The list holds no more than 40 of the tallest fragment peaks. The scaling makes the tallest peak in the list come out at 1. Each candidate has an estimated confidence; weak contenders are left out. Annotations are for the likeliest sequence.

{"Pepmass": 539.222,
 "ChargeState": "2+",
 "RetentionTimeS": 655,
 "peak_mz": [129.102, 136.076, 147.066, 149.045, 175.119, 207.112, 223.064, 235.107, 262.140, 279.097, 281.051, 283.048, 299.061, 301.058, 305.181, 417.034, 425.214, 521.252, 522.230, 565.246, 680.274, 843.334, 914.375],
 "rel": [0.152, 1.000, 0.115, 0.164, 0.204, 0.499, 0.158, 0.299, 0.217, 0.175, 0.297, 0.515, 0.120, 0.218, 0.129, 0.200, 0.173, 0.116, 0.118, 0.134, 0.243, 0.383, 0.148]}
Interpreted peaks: [(129.102, "y1-H2O"), (136.076, "Y immonium"), (207.112, "a2"), (235.107, "b2"), (262.140, "y2"), (279.097, "int. YD"), (565.246, "y5"), (680.274, "y6"), (843.334, "y7"), (914.375, "y8")]
Call: YAYDSSEDK, confident, 99%
PTMs: none
Formula: C46H64N10O20
Bond coverage: 5 of 8
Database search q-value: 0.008
Neutral mass: 1076.429 Da

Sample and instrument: Recorded for this sample: material: biological traces on historical clothing; extract: SDS-PAGE single band, trypsin digest. The digest was prepared with trypsin. Which instrument? Orbitrap Astral.